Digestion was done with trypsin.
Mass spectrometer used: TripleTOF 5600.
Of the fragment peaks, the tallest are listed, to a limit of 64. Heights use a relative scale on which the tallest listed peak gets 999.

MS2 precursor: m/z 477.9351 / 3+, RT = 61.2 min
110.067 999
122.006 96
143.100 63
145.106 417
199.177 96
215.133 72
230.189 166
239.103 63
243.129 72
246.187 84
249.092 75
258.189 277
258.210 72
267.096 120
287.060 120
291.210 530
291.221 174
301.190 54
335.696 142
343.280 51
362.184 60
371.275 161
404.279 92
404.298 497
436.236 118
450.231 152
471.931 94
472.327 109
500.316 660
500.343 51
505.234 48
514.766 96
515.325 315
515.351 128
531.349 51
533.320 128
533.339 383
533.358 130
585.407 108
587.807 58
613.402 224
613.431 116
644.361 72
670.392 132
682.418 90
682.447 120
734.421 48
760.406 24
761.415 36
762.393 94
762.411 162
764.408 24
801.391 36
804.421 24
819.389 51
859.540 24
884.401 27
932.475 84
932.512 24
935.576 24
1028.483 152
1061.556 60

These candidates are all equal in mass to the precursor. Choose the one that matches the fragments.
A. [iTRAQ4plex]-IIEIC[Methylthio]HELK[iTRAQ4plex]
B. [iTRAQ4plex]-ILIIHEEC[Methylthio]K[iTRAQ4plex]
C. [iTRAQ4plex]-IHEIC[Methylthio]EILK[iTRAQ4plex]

Option: A; peptide: [iTRAQ4plex]-IIEIC[Methylthio]HELK[iTRAQ4plex].

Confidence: very strong, 99%
What each peak is: 291.21 = y(1), 404.30 = y(2), 533.34 = y(3), 670.39 = y(4), 335.70 = y(4) 2+, 819.39 = y(5), 932.48 = y(6), 587.81 = y(8) 2+, 258.19 = b(1), 371.28 = b(2), 500.32 = b(3), 613.40 = b(4), 762.39 = b(5), 450.23 = b(6) 2+, 1028.48 = b(7), 515.33 = y(3)-H2O, 801.39 = y(5)-H2O, 343.28 = a(2), 472.33 = a(3), 585.41 = a(4), 471.93 = precursor-H2O 3+, 287.06 = internal C[Methylthio]H